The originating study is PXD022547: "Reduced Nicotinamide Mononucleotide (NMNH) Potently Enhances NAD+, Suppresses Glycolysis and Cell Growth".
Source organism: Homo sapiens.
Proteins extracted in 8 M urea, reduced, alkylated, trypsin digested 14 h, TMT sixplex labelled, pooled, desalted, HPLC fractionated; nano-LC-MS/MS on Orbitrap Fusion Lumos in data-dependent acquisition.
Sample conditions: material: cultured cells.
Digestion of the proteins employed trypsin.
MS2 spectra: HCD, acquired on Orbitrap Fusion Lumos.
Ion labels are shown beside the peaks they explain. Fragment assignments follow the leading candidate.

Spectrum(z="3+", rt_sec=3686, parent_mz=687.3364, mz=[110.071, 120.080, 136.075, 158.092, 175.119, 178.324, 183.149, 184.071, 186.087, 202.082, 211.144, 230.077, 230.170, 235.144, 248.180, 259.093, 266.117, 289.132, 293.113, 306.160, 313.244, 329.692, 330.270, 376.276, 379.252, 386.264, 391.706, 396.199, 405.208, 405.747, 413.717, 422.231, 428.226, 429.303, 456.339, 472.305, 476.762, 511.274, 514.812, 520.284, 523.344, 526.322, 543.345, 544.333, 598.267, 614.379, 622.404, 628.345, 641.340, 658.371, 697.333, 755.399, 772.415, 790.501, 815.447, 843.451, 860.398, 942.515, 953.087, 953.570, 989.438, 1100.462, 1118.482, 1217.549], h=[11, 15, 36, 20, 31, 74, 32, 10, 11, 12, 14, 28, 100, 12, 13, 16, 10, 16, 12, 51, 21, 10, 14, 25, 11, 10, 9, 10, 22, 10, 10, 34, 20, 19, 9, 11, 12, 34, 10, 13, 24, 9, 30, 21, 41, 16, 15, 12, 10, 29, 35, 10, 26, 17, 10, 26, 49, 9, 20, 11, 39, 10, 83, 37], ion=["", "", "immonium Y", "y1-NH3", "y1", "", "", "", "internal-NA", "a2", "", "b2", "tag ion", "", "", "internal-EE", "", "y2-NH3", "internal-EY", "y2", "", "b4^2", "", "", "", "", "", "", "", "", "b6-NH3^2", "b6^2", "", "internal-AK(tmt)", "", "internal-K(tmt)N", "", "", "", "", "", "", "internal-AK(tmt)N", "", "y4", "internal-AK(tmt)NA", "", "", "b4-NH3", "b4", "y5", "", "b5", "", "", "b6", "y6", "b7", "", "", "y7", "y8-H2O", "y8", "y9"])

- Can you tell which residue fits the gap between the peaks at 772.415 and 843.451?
  The interval measures 71.036 and matches alanine (A), residue mass 71.037.

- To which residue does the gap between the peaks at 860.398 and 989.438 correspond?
  The gap is 129.040, which matches glutamate (E), residue mass 129.043.

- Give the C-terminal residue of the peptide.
  That is arginine (R).

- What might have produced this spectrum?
  NDAK(tmt)NAVEEYVYEMR [0.99]

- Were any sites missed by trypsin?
  Cleavage was missed after K4, for a total of 1.